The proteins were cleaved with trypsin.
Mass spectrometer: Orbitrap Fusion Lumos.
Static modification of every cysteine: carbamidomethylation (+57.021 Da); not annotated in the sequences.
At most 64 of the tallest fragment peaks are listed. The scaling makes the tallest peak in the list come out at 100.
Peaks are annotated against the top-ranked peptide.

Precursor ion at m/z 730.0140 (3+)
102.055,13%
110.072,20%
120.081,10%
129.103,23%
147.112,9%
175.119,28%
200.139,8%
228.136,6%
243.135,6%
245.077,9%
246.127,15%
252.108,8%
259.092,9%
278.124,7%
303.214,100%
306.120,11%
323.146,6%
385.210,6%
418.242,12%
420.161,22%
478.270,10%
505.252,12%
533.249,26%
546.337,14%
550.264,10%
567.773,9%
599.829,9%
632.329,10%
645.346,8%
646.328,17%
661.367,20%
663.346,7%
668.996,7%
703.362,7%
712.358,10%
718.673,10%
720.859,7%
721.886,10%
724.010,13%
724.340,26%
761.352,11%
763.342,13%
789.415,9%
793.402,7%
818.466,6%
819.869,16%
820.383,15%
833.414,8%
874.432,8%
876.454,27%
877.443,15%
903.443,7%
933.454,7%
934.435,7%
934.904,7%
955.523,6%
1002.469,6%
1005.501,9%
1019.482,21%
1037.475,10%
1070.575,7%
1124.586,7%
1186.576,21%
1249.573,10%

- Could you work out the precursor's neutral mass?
  Subtract 1.00728 from the m/z and multiply the result by 3: 2187.020 Da.

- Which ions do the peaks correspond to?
  102.055 imm(E), 110.072 imm(H), 120.081 imm(F), 175.119 y1, 200.139 internal NI-CO, 228.136 internal NI, 245.077 internal ED, 252.108 internal HN, 259.092 internal EE, 303.214 y2, 306.120 b3-NH3, 323.146 b3, 418.242 y3, 420.161 b4-NH3, 533.249 b5-NH3, 546.337 y4, 550.264 b5, 567.773 y9²⁺, 645.346 b6-H2O, 646.328 b6-NH3, 661.367 y5, 663.346 b6, 724.010 p-H2O³⁺, 724.340 p-NH3³⁺, 763.342 y12²⁺, 789.415 y6, 793.402 b7-NH3, 819.869 y13²⁺, 876.454 y7, 933.454 y15²⁺, 934.904 b16-NH3²⁺, 1005.501 y8, 1037.475 b9-NH3, 1249.573 y10

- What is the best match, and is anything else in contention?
  QGHNILFEDEESQDKDKR (almost certain)

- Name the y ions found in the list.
  y1, y2, y3, y4, y5, y6, y7, y8, y9, y10, y12, y13 and y15.